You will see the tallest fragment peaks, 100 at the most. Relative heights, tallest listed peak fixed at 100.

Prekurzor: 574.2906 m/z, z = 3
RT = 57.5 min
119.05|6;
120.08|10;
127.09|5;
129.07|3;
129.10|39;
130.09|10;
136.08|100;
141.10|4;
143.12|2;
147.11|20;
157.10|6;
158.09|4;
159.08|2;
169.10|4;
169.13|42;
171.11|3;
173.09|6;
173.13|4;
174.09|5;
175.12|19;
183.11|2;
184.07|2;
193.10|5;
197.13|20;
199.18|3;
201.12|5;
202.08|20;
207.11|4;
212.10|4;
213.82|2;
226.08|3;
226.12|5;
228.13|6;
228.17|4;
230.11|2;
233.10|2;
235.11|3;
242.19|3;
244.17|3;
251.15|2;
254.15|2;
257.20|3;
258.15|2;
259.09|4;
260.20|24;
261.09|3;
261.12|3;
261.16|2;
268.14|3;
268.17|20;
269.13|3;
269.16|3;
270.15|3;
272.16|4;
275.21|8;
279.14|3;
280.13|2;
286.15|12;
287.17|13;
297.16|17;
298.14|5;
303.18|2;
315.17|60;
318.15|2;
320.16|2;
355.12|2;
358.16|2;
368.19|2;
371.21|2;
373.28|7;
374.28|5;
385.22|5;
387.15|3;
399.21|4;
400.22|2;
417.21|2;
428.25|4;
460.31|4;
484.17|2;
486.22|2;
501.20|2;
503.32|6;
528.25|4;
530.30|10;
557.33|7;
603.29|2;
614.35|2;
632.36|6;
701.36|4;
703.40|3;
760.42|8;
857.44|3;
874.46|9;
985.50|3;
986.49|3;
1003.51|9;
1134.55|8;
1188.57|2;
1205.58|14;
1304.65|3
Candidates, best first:
1. VGYPVAMENGAEEVKK	99%
Formula: C75H121N19O25S; Precursor mass error: -0.1 ppm; Share of listed intensity explained: 42%; Bonds covered: 14 of 15; Measured neutral mass: 1719.850 Da
What each peak is: {"129.10": "a2", "130.09": "y1-NH3", "136.08": "Y immonium", "147.11": "y1", "157.10": "b2", "257.20": "y2-H2O", "268.17": "internal-PVA", "275.21": "y2", "318.15": "internal-GYP", "320.16": "b3", "358.16": "internal-EEV", "374.28": "y3", "387.15": "internal-GAEE", "399.21": "b4-H2O", "417.21": "b4", "503.32": "y4", "528.25": "internal-PVAME", "603.29": "y11^2", "614.35": "y5-H2O", "632.36": "y5", "701.36": "y13^2", "703.40": "y6", "760.42": "y7", "857.44": "y8-NH3", "874.46": "y8", "985.50": "y9-H2O", "986.49": "y9-NH3", "1003.51": "y9", "1134.55": "y10", "1188.57": "y11-NH3", "1205.58": "y11", "1304.65": "y12"}

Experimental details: Species of origin: Staphylococcus aureus. Sample details: strain: SA191REV (sequence type 239); material: cells; medium: LB. Enzymatic digestion was performed using trypsin. Spectrometer: Q Exactive HF.